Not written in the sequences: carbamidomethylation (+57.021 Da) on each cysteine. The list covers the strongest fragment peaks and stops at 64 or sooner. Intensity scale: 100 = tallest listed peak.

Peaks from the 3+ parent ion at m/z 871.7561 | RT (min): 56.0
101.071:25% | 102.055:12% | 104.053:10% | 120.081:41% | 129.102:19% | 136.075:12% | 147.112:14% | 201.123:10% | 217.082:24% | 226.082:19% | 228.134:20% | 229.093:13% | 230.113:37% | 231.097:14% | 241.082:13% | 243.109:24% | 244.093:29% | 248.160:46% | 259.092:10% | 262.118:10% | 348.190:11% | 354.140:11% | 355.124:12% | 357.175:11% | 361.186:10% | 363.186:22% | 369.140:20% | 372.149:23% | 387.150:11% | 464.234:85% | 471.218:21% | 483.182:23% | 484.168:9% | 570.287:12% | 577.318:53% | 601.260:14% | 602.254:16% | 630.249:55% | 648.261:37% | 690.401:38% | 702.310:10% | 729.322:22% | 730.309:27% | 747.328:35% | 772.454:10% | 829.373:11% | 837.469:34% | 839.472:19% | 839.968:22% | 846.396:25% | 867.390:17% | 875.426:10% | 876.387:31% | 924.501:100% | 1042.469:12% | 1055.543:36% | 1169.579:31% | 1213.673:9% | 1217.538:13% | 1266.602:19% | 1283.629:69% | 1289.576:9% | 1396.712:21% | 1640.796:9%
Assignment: EEQNFVVQNEINNMSFLITDTK, confident, 99%
PTMs: none
Formula: C113H177N29O40S
Matched intensity: 83%
Residues the ladder does not order: N4-F5, Q8-E10
Matched peaks:
y1 +K	147.112
y2 +T	248.160
y3 +D	363.186
y4 +T	464.234
y5 +I	577.318
y6 +L	690.401
y7 +F	837.469
y8 +S	924.501
y9 +M	1055.543
y10 +N	1169.579
y11 +N	1283.629
y12 +I	1396.712
b2 +EE	259.092
b3 +Q	387.150
b5 +NF	648.261
b6 +V	747.328
b7 +V	846.396
b10 +QNE	1217.538
y1-H2O	129.102
y11-NH3	1266.602
y15-H2O^2	875.426
b2-H2O	241.082
b3-H2O	369.140
b4-H2O	483.182
b4-NH3	484.168
b5-H2O	630.249
b6-H2O	729.322
b6-NH3	730.309
b7-NH3	829.373
a1	102.055
a2	231.097
int TD	217.082
int NE-H2O	226.082
int VQ	228.134
int NN	229.093
int QN	243.109
int NE	244.093
int NF	262.118
int SFL	348.190
int EQN-H2O	354.140
int NEI	357.175
int NFV	361.186
int EQN	372.149
int VQNE	471.218
Q immonium	101.071
M immonium	104.053
F immonium	120.081

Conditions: The sample comes from Homo sapiens. Recorded for this sample: material: right atrium biopsy; clinical group: mitral valve regurgitation; fraction: 8. Enzyme: trypsin. These are HCD spectra acquired on Q Exactive.